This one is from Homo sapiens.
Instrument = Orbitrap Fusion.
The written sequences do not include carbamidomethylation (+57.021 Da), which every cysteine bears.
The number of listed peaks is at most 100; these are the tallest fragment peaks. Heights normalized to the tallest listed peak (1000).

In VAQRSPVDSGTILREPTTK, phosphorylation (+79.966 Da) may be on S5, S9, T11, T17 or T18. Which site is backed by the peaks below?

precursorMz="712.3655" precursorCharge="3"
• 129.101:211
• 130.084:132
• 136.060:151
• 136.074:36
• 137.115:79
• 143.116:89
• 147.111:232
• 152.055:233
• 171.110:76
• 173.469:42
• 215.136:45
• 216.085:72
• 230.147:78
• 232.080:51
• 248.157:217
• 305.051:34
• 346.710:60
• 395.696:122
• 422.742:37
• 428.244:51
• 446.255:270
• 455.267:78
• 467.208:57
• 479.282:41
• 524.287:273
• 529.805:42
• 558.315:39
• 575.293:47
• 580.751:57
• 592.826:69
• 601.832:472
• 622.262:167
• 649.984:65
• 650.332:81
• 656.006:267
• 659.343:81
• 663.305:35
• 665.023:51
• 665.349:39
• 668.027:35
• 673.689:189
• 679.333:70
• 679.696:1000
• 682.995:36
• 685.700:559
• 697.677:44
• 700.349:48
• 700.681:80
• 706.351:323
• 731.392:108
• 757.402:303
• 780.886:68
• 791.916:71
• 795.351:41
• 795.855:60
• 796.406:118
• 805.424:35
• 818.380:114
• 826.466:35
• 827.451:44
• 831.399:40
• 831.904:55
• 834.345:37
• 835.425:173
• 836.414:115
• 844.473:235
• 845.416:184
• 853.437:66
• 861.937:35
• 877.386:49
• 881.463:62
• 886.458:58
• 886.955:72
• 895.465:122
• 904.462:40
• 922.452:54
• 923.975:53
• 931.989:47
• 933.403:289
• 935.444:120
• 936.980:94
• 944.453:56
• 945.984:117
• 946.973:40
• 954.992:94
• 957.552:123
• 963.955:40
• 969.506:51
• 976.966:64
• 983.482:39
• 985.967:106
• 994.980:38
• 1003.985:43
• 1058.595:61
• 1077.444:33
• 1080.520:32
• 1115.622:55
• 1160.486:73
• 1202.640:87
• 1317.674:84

With the modification on S5 there is a fit to y11++ at 601.832, y14++ at 757.402 and b8 at 933.403; with it on S9 there is not. The evidence from y11++ at 601.832, y14++ at 757.402 and b8 at 933.403 fits S5 and not T11. With the modification on S5 there is a fit to y11++ at 601.832, y14++ at 757.402 and b8 at 933.403; with it on T17 there is not. The site is S5: VAQRS(ph)PVDSGTILREPTTK.

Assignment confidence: 99%
What each peak is:
ion	m/z
y1	147.111
y2	248.157
y4	446.255
y5	575.293
y6	731.392
y7	844.473
y7++	422.742
y8	957.552
y8++	479.282
y9	1058.595
y9++	529.805
y10	1115.622
y10++	558.315
y11	1202.640
y11++	601.832
y12	1317.674
y12++	659.343
y14++	757.402
y18+++	679.333
b2	171.110
b4	455.267
b5	622.262
b7	818.380
b8	933.403
b8++	467.208
b10	1077.444
b14++	780.886
b15++	845.416
b17++	944.453
b18++	994.980
y1-H2O	129.101
y1-NH3	130.084
y2-H2O	230.147
y4-H2O	428.244
y7-H2O	826.466
y7-NH3	827.451
y11-H2O++	592.826
y12-H2O++	650.332
y15-H3PO4++	791.916
y15-H2O++	831.904
y18-H3PO4++	969.506
b5-H3PO4	524.287
b8-H3PO4	835.425
b9-H3PO4	922.452
b11-H3PO4	1080.520
b11-H2O	1160.486
b11-H2O++	580.751
b15-H3PO4++	796.406
b17-H3PO4++	895.465
b17-H2O++	935.444
b18-H3PO4++	945.984
b18-H2O++	985.967
a2	143.116
parent-H3PO4+++	679.696
parent-H2O+++	706.351
internal TI	215.136
b8-H3PO4 isotope	836.414